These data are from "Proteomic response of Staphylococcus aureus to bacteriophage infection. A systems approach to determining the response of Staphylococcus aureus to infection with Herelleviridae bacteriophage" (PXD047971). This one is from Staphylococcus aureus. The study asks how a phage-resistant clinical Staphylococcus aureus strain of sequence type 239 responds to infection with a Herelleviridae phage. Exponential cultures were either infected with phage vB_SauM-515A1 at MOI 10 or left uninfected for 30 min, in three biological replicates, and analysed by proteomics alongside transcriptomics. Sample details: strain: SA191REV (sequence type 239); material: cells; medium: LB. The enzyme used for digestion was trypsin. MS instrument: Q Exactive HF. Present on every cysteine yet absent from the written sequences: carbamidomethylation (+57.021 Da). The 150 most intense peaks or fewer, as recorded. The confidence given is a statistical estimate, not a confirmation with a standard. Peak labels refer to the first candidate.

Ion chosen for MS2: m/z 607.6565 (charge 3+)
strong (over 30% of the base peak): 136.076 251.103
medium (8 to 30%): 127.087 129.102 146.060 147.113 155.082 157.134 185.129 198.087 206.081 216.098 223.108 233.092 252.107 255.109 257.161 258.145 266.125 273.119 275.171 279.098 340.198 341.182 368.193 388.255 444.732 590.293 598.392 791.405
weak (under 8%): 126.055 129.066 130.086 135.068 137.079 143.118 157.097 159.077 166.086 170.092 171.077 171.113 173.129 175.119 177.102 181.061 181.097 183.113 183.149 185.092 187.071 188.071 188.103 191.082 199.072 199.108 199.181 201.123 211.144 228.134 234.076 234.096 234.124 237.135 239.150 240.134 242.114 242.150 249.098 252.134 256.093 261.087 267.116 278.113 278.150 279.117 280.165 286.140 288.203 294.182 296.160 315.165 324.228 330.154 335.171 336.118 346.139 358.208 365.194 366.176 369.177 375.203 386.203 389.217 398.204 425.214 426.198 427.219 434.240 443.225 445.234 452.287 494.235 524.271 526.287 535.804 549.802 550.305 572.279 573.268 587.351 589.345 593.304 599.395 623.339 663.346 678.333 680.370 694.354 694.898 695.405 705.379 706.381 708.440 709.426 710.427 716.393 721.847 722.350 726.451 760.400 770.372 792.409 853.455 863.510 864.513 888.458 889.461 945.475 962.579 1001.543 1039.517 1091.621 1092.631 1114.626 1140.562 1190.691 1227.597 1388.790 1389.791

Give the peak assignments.
y1 +K: 147.11
y2 +Q: 275.17
y3 +I: 388.26
y5 +PI: 598.39
y6 +Q: 726.45
y7 +H: 863.51
y8 +V: 962.58
y9 +E: 1091.62
y10 +V: 1190.69
y12 +PT: 1388.79
y12++: 694.90
b2 +DY: 279.10
b3 +G: 336.12
y1-H2O: 129.10
y1-NH3: 130.09
y2-H2O: 257.16
y2-NH3: 258.15
y6-NH3: 709.43
b2-H2O: 261.09
a2: 251.10
int GPP: 252.13
int PPT-H2O: 278.15
int PPT: 296.16
int PII: 324.23
int VHQ: 365.19
int EVH: 366.18
int PTVE: 427.22
int QPII: 452.29
int EVHQ: 494.24
int PPTVE: 524.27
int PTVEV: 526.29
int PPTVEV: 623.34
int PTVEVH: 663.35
imm. Y: 136.08
imm. Y iso1: 137.08
a2 iso1: 252.11
y5 iso1: 599.40
y12++ iso1: 695.41
y6-NH3 iso1: 710.43
y7 iso1: 864.51
y9 iso1: 1092.63
y12 iso1: 1389.79

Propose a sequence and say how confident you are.
DYGPPTVEVHQPIIQK, very strong, 99%

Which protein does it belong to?
Pencillin binding protein 4 (pbpD, Q53613), residues 373 to 388; it is shared, with other genes numbering 14.

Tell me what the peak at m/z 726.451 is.
That peak, m/z 726.451, is y6: the last 6 residues (QPIIQK), charge 1+.

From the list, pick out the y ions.
y1, y2, y3, y5, y6, y7, y8, y9, y10 and y12.

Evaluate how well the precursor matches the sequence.
A theoretical m/z of 607.6562 puts the error at +0.5 ppm.